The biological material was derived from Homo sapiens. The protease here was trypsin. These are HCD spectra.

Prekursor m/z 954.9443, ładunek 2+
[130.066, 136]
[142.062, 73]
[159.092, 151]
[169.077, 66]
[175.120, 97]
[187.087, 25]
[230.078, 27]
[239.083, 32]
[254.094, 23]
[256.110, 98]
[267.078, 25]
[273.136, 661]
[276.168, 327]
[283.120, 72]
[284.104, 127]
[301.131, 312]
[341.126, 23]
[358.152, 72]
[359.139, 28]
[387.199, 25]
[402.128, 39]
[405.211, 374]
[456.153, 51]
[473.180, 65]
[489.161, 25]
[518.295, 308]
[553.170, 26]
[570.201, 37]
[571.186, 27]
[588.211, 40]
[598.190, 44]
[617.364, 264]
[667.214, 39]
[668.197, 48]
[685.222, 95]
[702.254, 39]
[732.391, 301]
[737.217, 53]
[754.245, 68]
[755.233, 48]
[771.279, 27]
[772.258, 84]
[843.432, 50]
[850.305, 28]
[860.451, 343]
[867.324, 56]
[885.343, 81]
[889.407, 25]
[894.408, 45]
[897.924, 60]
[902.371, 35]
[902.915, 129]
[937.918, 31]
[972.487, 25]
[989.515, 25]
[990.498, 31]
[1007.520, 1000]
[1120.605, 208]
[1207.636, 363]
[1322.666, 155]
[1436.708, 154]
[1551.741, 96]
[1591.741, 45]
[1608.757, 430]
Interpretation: NWGDNDSIFQDVIETR 99%
Monoisotopic mass: 1907.8650 Da | Matched intensity: 85% | Cleavages seen: 15 of 15 | Protein: Neural cell adhesion molecule L1-like protein (CHL1, O00533) | Order taken from the database: none
Assignments:
- imm. W, 159.092
- y1, 175.120
- int(DN), 230.078
- a2, 273.136
- y2, 276.168
- b2-H2O, 283.120
- b2-NH3, 284.104
- b2, 301.131
- b3-NH3, 341.126
- b3, 358.152
- int(WGD), 359.139
- y3-H2O, 387.199
- int(GDND), 402.128
- y3, 405.211
- b4-NH3, 456.153
- b4, 473.180
- y4, 518.295
- b5-NH3, 570.201
- y5, 617.364
- b6-NH3, 685.222
- b6, 702.254
- y6, 732.391
- b7-H2O, 771.279
- b7-NH3, 772.258
- y7-NH3, 843.432
- y7, 860.451
- b8-NH3, 885.343
- y15-NH3++, 889.407
- y15++, 897.924
- b8, 902.371
- y8-H2O, 989.515
- y8-NH3, 990.498
- y8, 1007.520
- y9, 1120.605
- y10, 1207.636
- y11, 1322.666
- y12, 1436.708
- y13, 1551.741
- y14-NH3, 1591.741
- y14, 1608.757